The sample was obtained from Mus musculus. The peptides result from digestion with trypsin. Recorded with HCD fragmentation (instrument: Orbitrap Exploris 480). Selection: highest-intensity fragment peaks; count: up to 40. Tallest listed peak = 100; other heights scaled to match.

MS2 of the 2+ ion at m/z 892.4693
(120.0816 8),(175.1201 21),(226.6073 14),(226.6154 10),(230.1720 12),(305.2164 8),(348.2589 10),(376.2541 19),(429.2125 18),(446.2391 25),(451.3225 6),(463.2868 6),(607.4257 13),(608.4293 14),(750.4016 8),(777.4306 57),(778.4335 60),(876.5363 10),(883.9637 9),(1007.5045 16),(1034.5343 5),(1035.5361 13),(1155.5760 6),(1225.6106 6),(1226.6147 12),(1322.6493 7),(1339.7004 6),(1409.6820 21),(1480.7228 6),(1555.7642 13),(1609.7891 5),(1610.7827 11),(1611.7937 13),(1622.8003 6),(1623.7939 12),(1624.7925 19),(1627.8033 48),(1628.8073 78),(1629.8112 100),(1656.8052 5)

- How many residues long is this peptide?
  Length: 15 residues.

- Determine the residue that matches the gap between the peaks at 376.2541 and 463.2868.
  The residue matching the gap of 87.0327 is serine (S), residue mass 87.0320.

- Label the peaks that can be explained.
  y_1	175.1201
y_4	446.2391
y_7	777.4306
y_10	1034.5343
b_1	376.2541
b_2	463.2868
b_5	750.4016
b_8	1007.5045
b_10	1225.6106
y_4-NH3	429.2125
a_1	348.2589
imm. F	120.0816
cleaved tag	305.2164

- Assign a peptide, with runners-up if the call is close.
  1. [+304.2071]-ASGTEAADFALPSSR - very strong